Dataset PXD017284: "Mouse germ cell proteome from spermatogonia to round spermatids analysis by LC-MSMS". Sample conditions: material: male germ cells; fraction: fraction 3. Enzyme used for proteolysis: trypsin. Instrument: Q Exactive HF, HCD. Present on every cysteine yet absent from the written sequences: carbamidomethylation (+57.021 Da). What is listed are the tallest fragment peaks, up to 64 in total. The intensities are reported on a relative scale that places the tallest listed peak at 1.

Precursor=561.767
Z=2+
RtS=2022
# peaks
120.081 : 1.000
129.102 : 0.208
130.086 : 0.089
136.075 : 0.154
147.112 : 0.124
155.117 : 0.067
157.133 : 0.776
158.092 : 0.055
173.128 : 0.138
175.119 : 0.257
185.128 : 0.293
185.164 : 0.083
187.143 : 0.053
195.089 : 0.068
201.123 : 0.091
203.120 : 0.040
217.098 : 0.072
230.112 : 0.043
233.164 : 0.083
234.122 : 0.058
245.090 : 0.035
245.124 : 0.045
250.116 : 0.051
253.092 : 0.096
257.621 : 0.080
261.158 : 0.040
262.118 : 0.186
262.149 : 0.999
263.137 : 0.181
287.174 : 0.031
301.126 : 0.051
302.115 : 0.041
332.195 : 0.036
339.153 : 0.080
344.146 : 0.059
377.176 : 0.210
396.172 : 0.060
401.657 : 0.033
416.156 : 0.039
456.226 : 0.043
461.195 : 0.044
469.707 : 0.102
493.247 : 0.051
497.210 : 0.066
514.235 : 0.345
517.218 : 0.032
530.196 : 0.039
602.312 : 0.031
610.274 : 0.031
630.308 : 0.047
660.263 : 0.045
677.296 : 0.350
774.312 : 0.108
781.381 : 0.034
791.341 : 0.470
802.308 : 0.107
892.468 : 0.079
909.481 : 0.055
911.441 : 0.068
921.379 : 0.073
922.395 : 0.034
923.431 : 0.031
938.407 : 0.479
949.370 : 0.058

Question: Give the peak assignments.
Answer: {"F immonium": 120.081, "Y immonium": 136.075, "a2": 157.133, "y1-NH3": 158.092, "y1": 175.119, "b2": 185.128, "internal LF-CO": 233.164, "internal FN-CO": 234.122, "y2-NH3": 245.124, "internal HD": 253.092, "y4^2": 257.621, "internal LF": 261.158, "internal FN": 262.118, "y2": 262.149, "internal YH": 301.126, "b3": 332.195, "y5^2": 339.153, "y3": 377.176, "y6^2": 396.172, "internal YHD": 416.156, "y7-NH3^2": 461.195, "y7^2": 469.707, "y4-NH3": 497.210, "y4": 514.235, "internal NYHD": 530.196, "y5": 677.296, "y6-NH3": 774.312, "y6": 791.341, "y7-NH3": 921.379, "y7": 938.407}

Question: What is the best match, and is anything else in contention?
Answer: ALFNYHDSR [confident, 99%]

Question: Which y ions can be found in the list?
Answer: y1, y2, y3, y4, y5, y6 and y7.

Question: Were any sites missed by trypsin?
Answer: Missed sites: 0.